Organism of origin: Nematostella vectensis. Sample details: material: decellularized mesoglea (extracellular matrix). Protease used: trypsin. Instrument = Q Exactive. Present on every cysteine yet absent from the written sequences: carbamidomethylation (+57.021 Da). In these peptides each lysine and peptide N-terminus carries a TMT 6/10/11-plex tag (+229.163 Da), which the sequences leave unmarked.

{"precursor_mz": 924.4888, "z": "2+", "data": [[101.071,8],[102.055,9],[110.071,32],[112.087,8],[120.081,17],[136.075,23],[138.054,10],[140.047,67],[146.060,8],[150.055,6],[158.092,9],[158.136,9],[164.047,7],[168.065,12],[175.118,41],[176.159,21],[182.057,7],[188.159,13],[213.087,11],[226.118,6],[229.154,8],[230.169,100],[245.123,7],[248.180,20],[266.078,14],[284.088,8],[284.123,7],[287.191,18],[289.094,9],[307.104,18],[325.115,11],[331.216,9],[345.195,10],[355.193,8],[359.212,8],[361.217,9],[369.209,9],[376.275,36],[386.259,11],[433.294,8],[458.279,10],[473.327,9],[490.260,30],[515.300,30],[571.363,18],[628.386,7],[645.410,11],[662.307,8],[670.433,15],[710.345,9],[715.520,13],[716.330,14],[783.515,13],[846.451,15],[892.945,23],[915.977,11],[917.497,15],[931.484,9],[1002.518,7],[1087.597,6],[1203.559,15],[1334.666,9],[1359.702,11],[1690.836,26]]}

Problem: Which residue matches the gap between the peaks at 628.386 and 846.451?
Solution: gap=218.065; residue=tryptophan (W) with dioxidation; residue mass=218.069

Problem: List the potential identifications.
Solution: {"GVEIW(diox)ALGVGDEVSR": "90%"}

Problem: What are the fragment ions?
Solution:
175.12 y1
361.22 y3
490.26 y4
662.31 y6
931.48 y9
1002.52 y10
287.19 b1
386.26 b2
515.30 b3
628.39 b4
846.45 b5
917.50 b6
1087.60 b8
158.09 y1-NH3
245.12 y2-NH3
1203.56 y11-NH3
915.98 prec-NH3++
102.06 Imm-E
112.09 Imm-R-NH3
230.17 whole tag

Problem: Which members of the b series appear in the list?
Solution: b1, b2, b3, b4, b5, b6 and b8.